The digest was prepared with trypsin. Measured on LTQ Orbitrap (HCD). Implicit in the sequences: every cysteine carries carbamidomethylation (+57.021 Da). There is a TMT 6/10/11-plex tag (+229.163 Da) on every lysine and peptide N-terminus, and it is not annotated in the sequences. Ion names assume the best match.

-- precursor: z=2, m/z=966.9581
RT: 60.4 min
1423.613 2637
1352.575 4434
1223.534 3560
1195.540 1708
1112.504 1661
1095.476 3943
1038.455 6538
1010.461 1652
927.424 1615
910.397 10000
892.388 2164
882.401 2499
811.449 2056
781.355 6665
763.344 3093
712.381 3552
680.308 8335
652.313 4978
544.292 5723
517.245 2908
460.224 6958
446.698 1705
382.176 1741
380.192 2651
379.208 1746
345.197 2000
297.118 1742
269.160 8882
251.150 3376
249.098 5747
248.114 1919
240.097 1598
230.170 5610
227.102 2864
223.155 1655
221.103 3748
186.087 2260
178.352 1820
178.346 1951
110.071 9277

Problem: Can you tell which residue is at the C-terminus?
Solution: Leucine or isoleucine, symbol L/I.

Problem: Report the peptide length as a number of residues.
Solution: 15 residues.

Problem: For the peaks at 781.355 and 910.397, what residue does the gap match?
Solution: Gap 129.042: glutamate (E), residue mass 129.043.

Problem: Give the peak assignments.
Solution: y2 +HL at 269.160, b1 +D at 345.197, b2 +D at 460.224, b3 +G at 517.245, b4 +Y at 680.308, b5 +T at 781.355, b6 +E at 910.397, b7 +Q at 1038.455, b8 +G at 1095.476, b9 +Q at 1223.534, b10 +E at 1352.575, b11 +A at 1423.613, y2-H2O at 251.150, y3-H2O at 379.208, y3-NH3 at 380.192, b5-H2O at 763.344, b6-H2O at 892.388, a4 at 652.313, a6 at 882.401, a7 at 1010.461, a9 at 1195.540, QG internal at 186.087, imm H at 110.071, whole tag at 230.170

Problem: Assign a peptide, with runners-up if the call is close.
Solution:
* DDGYTEQGQEALQHL - 99%

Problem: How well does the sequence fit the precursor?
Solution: Calculated m/z: 966.9605; error: -2.5 ppm.

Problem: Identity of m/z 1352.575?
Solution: You are looking at b10 at m/z 1352.575, which corresponds to the first 10 residues (DDGYTEQGQE), charge 1+.

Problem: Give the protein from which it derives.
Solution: RILP-like protein 1 (RILPL1, Q5EBL4, Homo sapiens), residues 389 to 403; the same sequence is also encoded elsewhere (other genes: 1).